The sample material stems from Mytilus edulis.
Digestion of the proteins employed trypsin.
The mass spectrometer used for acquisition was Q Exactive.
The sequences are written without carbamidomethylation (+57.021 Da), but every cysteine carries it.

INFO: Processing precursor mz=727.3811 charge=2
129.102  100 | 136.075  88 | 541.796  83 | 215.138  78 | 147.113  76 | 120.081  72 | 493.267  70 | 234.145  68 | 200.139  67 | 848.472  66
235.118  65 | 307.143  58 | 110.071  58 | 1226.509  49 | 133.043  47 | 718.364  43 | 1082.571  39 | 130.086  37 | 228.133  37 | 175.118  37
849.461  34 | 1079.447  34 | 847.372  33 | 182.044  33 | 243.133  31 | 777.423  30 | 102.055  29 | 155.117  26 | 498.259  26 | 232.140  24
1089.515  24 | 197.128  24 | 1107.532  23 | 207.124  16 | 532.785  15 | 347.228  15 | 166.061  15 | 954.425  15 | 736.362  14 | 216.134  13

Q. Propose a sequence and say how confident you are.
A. ELEPHATLTDLSK
How sure: 99%

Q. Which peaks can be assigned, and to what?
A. 102.055 a1, 110.071 immonium H, 129.102 y1-18, 130.086 y1-17, 147.113 y1, 207.124 int(PH-28), 215.138 a2, 216.134 y2-18, 234.145 y2, 235.118 int(PH), 243.133 b2, 347.228 y3, 493.267 y9^2, 532.785 y10-18^2, 541.796 y10^2, 848.472 y8, 1082.571 y10, 1089.515 b10-18, 1107.532 b10

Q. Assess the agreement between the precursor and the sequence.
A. The theoretical m/z is 727.3803, which gives an error of +1.1 ppm.

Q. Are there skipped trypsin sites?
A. None present.